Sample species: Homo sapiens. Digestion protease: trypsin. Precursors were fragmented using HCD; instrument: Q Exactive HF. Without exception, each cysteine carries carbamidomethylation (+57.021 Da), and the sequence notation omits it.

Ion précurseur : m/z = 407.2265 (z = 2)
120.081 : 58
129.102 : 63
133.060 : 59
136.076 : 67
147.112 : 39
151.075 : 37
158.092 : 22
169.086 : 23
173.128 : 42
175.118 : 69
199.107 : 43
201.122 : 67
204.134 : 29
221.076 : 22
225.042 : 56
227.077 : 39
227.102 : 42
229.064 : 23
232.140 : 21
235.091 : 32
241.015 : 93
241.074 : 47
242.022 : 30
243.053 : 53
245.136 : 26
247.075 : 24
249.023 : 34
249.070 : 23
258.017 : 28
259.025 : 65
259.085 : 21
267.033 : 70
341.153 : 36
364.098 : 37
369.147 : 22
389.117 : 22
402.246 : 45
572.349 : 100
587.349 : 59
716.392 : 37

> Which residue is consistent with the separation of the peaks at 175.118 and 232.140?
Difference 57.022, in line with glycine (G) (residue mass 57.021).

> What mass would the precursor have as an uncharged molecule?
Neutral mass = 2 × (m/z − 1.00728) = 812.438 Da.

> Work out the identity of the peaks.
- y1, 175.118
- y2, 232.140
- y5, 587.349
- y6, 716.392
- b2, 227.102
- y1-17, 158.092
- a2, 199.107

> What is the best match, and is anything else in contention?
PEILEGR (very likely, 95%)

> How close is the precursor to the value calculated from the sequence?
Theoretical m/z = 407.2269, thus error = -0.9 ppm.

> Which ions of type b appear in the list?
b2.

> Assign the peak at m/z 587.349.
mz=587.349; ion=y5; description=the last 5 residues (ILEGR), charge 1+